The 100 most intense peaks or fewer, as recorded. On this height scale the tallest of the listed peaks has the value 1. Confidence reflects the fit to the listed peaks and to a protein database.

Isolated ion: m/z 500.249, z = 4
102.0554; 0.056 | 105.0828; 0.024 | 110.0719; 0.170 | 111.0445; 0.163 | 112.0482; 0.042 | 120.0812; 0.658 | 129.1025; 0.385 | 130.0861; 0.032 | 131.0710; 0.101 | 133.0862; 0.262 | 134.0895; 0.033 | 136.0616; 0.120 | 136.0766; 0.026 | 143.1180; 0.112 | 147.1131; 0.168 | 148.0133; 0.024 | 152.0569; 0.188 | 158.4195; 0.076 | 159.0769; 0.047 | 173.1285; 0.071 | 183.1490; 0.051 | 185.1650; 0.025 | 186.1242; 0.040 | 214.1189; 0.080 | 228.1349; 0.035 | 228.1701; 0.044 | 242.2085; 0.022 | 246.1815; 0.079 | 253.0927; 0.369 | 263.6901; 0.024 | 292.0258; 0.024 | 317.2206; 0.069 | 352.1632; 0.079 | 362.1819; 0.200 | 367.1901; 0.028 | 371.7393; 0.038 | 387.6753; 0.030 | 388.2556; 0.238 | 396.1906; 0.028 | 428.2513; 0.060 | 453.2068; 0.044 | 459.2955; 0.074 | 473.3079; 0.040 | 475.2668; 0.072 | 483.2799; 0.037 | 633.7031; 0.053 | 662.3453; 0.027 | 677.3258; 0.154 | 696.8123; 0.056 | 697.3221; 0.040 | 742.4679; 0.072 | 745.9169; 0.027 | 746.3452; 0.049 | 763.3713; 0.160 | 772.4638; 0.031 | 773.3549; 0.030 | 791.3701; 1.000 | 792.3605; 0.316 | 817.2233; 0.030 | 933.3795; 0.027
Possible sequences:
  DHVTLGEMHSGLDFAAAVK 0.99
Mods: none
Intensity explained: 39%
Backbone bonds with an ion: 9 of 18
Source protein: Serine--tRNA ligase (serS, P0A8L3)
Taxon: Escherichia coli
Measured neutral mass: 1996.967 Da
Matched peaks: Imm-E 102.0554, Imm-H 110.0719, Imm-F 120.0812, y1-18 129.1025, y1-17 130.0861, y1 147.1131, internal-AAA 214.1189, y2-18 228.1701, y2 246.1815, b2 253.0927, y3 317.2206, b3 352.1632, y4 388.2556, b4 453.2068, y5 459.2955, b13^2+ 696.8123

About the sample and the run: The sample was sourced from Escherichia coli. Sample details: strain: chi1488 (minicell-producing); material: minicells (cell poles); extract: anti-GFP pull-down of MS2-GFP-bound RNA, on-bead tryptic digest. The peptides result from digestion with trypsin. Measurements were performed with Q Exactive Plus as the instrument. Fragments with a clear isotope pattern were recalculated as singly charged ions.